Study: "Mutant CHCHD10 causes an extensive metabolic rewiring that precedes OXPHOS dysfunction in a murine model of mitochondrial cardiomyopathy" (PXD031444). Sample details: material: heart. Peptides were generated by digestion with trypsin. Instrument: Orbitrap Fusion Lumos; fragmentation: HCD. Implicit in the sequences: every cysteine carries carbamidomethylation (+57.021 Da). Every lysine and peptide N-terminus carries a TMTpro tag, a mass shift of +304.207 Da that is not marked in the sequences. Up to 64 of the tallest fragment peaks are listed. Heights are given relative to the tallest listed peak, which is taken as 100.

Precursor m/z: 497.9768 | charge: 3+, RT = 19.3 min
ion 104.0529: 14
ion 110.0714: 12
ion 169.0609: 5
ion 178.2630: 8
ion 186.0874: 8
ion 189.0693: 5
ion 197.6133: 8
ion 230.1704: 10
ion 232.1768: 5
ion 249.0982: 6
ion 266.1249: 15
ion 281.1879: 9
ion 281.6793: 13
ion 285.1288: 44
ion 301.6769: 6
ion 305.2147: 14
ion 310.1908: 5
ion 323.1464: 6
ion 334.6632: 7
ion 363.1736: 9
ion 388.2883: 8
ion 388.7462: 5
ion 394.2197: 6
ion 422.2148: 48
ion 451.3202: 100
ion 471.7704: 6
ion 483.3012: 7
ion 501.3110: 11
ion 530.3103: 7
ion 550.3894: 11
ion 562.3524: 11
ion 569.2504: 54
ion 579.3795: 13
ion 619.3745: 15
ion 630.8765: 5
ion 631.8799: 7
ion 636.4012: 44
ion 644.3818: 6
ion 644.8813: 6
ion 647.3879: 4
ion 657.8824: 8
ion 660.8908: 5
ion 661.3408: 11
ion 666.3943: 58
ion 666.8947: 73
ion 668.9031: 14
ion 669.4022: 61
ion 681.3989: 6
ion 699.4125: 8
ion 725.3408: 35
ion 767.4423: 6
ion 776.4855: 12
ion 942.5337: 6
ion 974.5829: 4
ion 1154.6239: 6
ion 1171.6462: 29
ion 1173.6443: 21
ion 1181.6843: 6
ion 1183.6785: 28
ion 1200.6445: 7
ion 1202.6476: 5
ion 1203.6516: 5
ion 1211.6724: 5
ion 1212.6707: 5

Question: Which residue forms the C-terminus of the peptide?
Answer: Residue: lysine (K).

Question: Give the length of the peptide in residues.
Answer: 8 residues in total.

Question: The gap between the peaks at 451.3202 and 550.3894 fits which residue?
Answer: The spacing comes out at 99.0692. That corresponds to valine (V), residue mass 99.0684.

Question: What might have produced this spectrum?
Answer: GRPTPEVK
How sure: 0.98
Could also be: none

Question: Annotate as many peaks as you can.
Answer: 305.2147 is intact tag, 388.7462 is y4 2+, 451.3202 is y1, 471.7704 is b6 2+, 501.3110 is b2-NH3, 550.3894 is y2, 699.4125 is b4-NH3, 776.4855 is y4, 942.5337 is b6, 974.5829 is y6